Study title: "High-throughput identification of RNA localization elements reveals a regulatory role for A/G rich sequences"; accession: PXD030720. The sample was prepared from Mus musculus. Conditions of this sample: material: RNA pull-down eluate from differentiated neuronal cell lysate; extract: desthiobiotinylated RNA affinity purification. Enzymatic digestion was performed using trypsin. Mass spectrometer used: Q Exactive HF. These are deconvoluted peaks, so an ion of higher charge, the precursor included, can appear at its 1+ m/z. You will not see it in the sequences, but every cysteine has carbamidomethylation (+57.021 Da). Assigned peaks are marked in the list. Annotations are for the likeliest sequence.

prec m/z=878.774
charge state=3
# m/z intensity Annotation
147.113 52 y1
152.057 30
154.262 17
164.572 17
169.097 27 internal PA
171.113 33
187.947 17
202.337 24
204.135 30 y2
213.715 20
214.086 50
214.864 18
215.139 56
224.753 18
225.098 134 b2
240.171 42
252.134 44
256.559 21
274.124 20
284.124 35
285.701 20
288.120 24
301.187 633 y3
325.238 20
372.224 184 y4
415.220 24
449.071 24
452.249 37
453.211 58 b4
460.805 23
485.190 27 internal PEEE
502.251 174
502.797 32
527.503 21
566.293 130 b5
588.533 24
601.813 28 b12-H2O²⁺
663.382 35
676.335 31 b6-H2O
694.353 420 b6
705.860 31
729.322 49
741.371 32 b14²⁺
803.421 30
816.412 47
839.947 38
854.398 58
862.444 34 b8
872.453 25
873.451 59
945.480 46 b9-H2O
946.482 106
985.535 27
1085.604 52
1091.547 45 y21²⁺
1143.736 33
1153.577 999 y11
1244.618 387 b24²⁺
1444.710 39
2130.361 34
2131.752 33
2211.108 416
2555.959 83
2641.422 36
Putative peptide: SHLDIQPATVTGNFPEEESPIAPGK
Conf.: fairly high, 90%
Modified residues: none
Share of listed intensity explained: 61%
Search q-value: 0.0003
Protein: von Willebrand factor A domain-containing protein 5B1 (Vwa5b1, A9Z1V5)
Protein positions: 84-108
Organism: Mus musculus
Neutral mass: 2633.300 Da
Stretches of unproven order: S1-H2, L3-D4, P7-A8, T9-F14, P15-I21